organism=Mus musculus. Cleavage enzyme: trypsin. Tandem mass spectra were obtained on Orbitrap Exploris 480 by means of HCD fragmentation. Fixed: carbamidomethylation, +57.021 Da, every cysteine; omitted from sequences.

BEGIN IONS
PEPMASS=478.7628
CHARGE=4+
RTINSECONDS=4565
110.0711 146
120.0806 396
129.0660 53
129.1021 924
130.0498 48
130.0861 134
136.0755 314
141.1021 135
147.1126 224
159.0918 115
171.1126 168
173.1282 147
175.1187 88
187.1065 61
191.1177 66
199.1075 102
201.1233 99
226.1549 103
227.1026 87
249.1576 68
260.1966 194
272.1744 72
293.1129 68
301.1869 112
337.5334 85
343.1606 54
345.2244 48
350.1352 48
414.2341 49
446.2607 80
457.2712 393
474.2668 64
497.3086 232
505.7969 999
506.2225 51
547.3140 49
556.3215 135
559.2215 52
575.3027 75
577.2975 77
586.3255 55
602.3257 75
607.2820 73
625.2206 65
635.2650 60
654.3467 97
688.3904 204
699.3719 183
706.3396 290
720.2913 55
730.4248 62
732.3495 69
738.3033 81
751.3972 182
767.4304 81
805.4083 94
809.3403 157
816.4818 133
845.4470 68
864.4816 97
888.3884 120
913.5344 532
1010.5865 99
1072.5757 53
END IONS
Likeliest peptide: LWSKPEVNLDKQEIGR - 90%
Share of listed intensity explained: 9%
Bond coverage: 9 of 15
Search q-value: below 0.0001
Assignments:
  175.1187 y1
  345.2244 y3
  474.2668 y4
  602.3257 y5
  730.4248 y6
  845.4470 y7
  1072.5757 y9
  586.3255 y10 2+
  699.3719 y12 2+
  272.1744 a2
  159.0918 imm W